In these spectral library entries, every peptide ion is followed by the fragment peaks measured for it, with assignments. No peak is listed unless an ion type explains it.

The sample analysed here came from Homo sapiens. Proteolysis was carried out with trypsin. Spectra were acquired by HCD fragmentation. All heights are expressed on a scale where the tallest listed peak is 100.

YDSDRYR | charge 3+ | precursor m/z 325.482
112.087	6	immonium R-NH3
136.075	100	immonium Y
158.093	6	y(1)-NH3+
175.071	8	int. DS-CO
175.119	29	y(1)+
203.066	5	int. DS
247.645	28	y(3)++
305.158	5	y(4)++
338.181	18	y(2)+
340.160	4	y(5)-NH3++
348.674	70	y(5)++
397.181	6	y(6)-H2O++
397.675	10	y(6)-NH3++
406.187	87	y(6)++
474.193	4	int. DSDR
477.258	5	y(3)-NH3+
592.284	10	y(4)-NH3+
Match confidence: 0.99